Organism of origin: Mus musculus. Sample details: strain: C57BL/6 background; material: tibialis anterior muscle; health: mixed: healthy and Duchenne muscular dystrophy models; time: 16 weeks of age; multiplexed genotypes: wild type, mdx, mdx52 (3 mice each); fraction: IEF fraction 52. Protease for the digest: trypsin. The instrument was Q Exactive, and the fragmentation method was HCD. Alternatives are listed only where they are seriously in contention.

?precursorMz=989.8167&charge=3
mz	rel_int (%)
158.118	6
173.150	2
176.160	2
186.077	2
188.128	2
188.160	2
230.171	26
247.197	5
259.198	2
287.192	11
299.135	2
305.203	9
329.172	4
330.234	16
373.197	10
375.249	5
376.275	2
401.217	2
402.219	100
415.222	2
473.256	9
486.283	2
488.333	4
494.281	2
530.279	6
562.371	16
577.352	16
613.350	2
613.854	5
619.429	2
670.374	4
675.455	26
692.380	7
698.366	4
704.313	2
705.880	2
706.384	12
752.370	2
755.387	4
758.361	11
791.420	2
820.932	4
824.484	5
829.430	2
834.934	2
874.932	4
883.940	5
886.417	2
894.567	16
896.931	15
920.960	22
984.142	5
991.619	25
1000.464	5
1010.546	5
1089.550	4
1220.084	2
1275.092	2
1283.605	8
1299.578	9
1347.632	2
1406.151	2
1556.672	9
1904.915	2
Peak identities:
cleaved tag 230.171
a(1) 259.198
b(1) 287.192
int(P[+15.9949]GQ) 299.135
b(2) 402.219
b(3) 473.256
b(4) 530.279
b(9)++ 613.350
a(6) 670.374
b(6) 698.366
b(11)++ 706.384
b(7) 755.387
y(7) 758.361
b(13)++ 791.420
b(14)++ 834.934
y(9) 886.417
prec-NH3+++ 984.142
y(10) 1000.464
y(25)-NH3++ 1275.092
y(25)++ 1283.605
y(13) 1299.578
y(16) 1556.672
Call: [+229.1629]-GDAGPAGP[+15.9949]K[+229.1629]GEP[+15.9949]GSP[+15.9949]GENGAP[+15.9949]GQMGPR (toss-up); alternatively [+229.1629]-GDAGPAGP[+15.9949]K[+229.1629]GEP[+15.9949]GSP[+15.9949]GENGAPGQM[+15.9949]GPR (long shot)
Precursor neutral mass: 2966.428 Da